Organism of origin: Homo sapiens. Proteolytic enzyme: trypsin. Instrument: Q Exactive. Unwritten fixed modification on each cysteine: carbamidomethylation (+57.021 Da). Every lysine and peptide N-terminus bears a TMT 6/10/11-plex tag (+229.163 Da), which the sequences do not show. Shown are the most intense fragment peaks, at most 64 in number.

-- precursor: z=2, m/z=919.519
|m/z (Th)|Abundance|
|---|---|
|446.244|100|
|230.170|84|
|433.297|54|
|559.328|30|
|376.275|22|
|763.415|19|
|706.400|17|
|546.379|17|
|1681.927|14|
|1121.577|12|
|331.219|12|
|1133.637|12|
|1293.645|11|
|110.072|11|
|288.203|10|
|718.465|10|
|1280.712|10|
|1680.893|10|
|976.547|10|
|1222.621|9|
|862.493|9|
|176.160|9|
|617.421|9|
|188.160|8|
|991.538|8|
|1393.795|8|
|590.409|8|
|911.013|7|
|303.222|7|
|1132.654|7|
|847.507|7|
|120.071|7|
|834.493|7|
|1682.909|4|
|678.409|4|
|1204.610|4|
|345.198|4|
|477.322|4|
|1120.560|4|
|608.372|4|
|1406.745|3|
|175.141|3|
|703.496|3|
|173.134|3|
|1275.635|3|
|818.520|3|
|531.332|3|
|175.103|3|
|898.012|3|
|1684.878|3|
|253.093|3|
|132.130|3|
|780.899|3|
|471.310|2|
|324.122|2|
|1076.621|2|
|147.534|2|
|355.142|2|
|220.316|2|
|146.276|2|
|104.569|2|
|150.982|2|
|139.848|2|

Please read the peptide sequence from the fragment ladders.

For the precursor at m/z 919.519 in charge state 2+, the neutral mass is 1837.023 Da.

With water plus a proton (19.018) as the starting point, the y ladder from the C-terminus reads:
y1 376.275: +357.257 = K(+229.16)
y2 433.297: +57.022 = G
y3 546.379: +113.082 = L/I
y4 617.421: +71.042 = A
y5 718.465: +101.044 = T
y6 847.507: +129.042 = E
y7 976.547: +129.040 = E
y 1132.654: +156.107 = a gap that may be R, or G + V (this step gives no order)
MH+ - last y ion: 705.38 = residues left unassigned

b ladder, starting at 1.007 for a proton, read from the N-terminus:
b1 331.219: +330.212 = T with the terminal +229.16
b2 446.244: +115.025 = D
b3 559.328: +113.084 = L/I
b4 706.400: +147.072 = F
b5 763.415: +57.015 = G
b6 862.493: +99.078 = V
b7 991.538: +129.045 = E

Matched peptide: TDIFGVEETAIGK. Calculated mass: 1837.024 Da. These steps cannot tell L from I.

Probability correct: 99%
Assignments: cleaved tag (230.170), a_1 (303.222), b_1 (331.219), y_1 (376.275), y_2 (433.297), b_2 (446.244), a_3 (531.332), y_3 (546.379), b_3 (559.328), y_4 (617.421), b_4 (706.400), y_5 (718.465), b_5 (763.415), a_6 (834.493), y_6 (847.507), b_6 (862.493), precursor-NH3²⁺ (911.013), y_7 (976.547), b_7 (991.538), b_8 (1120.560), y_9 (1132.654)